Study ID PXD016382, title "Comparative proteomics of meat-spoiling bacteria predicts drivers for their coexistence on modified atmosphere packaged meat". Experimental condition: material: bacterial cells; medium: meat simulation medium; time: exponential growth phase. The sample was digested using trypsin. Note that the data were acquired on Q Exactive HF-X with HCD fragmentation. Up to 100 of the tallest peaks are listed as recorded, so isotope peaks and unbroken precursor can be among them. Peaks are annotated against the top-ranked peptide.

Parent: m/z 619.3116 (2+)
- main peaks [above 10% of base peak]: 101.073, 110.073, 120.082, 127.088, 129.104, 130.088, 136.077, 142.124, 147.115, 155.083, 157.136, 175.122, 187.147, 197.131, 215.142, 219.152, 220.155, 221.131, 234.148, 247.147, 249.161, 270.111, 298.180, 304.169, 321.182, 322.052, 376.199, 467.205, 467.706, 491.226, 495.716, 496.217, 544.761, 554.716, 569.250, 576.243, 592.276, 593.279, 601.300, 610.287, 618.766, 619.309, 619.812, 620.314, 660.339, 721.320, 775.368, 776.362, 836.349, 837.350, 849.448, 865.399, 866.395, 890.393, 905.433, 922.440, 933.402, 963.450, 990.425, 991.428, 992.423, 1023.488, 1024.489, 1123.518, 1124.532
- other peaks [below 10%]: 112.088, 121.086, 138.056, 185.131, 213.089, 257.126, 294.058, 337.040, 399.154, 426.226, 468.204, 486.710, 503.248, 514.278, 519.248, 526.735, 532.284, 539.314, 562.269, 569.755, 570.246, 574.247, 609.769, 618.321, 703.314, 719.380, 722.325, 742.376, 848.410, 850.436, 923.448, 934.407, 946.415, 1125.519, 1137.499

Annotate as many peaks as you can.
m/z 101.07: immonium Q
m/z 120.08: immonium F
m/z 121.09: immonium F M+1
m/z 129.10: y1-H2O
m/z 130.09: y1-NH3
m/z 147.12: y1
m/z 187.15: a2
m/z 197.13: b2-H2O
m/z 215.14: b2
m/z 298.18: b3-H2O
m/z 503.25: y8-H2O^2
m/z 532.28: y4
m/z 660.34: y5
m/z 775.37: y6
m/z 922.44: y7
m/z 923.45: y7 M+1
m/z 946.42: b8-NH3
m/z 963.45: b8
m/z 1023.49: y8
m/z 1024.49: y8 M+1
m/z 1124.53: y9

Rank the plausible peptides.
LTTFDQEQQK
Match confidence: good
Other contenders: n/a

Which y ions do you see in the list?
y1, y4, y5, y6, y7, y8 and y9.

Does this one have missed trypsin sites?
No.

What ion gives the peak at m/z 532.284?
The peak at m/z 532.284 belongs to y4, i.e. the last 4 residues (EQQK), charge 1+.

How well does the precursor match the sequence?
m/z calculated: 619.3066. Resulting error: +8.1 ppm.